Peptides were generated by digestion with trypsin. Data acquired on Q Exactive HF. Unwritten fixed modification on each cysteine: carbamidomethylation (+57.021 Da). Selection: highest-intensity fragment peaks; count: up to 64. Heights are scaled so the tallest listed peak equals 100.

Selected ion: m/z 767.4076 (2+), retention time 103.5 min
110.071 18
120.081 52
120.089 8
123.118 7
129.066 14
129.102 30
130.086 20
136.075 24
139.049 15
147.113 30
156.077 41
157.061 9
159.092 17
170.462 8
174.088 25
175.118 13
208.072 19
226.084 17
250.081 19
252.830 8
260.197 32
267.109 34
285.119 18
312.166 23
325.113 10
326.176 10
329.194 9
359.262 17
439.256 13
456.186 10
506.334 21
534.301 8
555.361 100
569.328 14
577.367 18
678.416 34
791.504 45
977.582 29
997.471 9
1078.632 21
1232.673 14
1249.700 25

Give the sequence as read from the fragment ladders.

A precursor at m/z 767.4076 with charge 2+ means a neutral mass of 1532.801 Da.

The y series is read from the C-terminus and starts from water plus a proton (19.018):
y1 147.113: +128.095 = K
y2 260.197: +113.084 = L/I
y3 359.262: +99.065 = V
y4 506.334: +147.072 = F
y5 577.367: +71.033 = A
y6 678.416: +101.049 = T
y7 791.504: +113.088 = L/I
y8 977.582: +186.078 = W
y9 1078.632: +101.050 = T
y11 1249.700: +171.068 = tentatively G + N, order unknown
Gap between the last y ion and the whole peptide (MH+): 284.11 = tentatively F + H, or H + M(+15.99), order unknown

b series, read from the N-terminus, beginning at a proton (1.007):
b1 157.061: +156.054 = N with the terminal +42.01
b2 285.119: +128.058 = Q
b4 456.186: +171.067 = tentatively G + N, order unknown

Combined: [+42.0106]-NQ(171.067 Da)TWLTAFVLK. These steps give only the mass of each gap. Any L could be I.

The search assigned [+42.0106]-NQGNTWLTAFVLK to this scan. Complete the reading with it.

GN weighs 171.064, for the gap of 171.067.
The whole peptide comes to 1532.799 Da, against 1532.801 measured.

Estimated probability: 90%
Explained peaks: Imm-F at 120.081 | a1 at 129.066 | y1-H2O at 129.102 | y1-NH3 at 130.086 | y1 at 147.113 | b1 at 157.061 | Imm-W at 159.092 | y2 at 260.197 | b2-H2O at 267.109 | b2 at 285.119 | b3-NH3 at 325.113 | y3 at 359.262 | b4 at 456.186 | y4 at 506.334 | y5 at 577.367 | y6 at 678.416 | y7 at 791.504 | y8 at 977.582 | y9 at 1078.632 | y11-NH3 at 1232.673 | y11 at 1249.700